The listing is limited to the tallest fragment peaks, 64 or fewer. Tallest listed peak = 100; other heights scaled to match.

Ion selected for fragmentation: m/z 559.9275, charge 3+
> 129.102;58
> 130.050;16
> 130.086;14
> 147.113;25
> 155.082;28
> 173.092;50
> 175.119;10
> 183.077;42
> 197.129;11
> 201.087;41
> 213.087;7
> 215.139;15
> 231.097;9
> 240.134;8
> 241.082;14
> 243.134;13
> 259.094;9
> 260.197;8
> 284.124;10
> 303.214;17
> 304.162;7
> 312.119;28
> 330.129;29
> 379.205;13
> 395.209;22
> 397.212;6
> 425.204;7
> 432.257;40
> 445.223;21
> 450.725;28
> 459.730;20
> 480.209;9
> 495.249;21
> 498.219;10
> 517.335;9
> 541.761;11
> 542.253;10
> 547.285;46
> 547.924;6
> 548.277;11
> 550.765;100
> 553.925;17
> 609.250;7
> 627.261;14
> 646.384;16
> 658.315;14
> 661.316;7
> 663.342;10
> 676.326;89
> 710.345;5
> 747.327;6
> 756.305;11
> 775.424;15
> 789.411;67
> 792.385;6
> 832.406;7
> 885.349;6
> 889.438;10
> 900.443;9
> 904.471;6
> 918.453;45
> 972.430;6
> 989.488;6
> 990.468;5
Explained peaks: 129.102 y(1)-H2O | 130.086 y(1)-NH3 | 147.113 y(1) | 231.097 a(2) | 241.082 b(2)-H2O | 259.094 b(2) | 260.197 y(2) | 379.205 y(6)-H2O++ | 498.219 b(4)-H2O | 517.335 y(4) | 553.925 precursor-H2O+++ | 627.261 b(5)-H2O | 646.384 y(5) | 710.345 y(11)++ | 756.305 b(6)-H2O | 775.424 y(6) | 885.349 b(7)-H2O | 904.471 y(7)
Match: EEKEEEEEEEKLK
Confidence: confident, 99%
Runners-up: none
Bonds covered: 7 of 12

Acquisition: The sample: strain: H9c2. Proteins were subjected to digestion with trypsin. Fragmented by HCD.